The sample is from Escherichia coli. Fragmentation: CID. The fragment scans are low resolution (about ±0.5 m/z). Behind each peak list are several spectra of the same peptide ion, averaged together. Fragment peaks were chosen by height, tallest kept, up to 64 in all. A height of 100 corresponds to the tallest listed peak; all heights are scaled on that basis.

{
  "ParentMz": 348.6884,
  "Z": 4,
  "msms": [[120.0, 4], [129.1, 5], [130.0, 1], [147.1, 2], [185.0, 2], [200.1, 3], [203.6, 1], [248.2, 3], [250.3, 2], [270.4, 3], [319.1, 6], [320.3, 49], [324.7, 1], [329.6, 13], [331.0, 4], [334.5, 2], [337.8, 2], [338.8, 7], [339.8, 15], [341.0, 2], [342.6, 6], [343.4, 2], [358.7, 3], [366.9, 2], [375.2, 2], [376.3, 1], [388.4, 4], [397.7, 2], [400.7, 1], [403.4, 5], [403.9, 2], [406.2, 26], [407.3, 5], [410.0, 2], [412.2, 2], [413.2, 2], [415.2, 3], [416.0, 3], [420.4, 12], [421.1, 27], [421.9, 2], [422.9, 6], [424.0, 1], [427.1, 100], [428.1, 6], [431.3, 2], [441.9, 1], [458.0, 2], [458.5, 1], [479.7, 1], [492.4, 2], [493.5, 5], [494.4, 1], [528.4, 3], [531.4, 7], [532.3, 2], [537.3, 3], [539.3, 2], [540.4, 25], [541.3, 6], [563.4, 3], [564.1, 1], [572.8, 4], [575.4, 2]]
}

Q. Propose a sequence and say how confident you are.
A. IAKPEHYFSATK
Est. probability: 0.99

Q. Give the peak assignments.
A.
m/z 120.0: imm. F
m/z 185.0: b(2)
m/z 248.2: y(2)
m/z 319.1: y(3)
m/z 329.6: b(6)-H2O++ or b(8)+++
m/z 406.2: y(4)
m/z 407.3: y(4) iso1
m/z 420.4: b(7)++
m/z 421.1: y(11)-H2O+++
m/z 427.1: y(7)++ or y(11)+++
m/z 540.4: y(9)++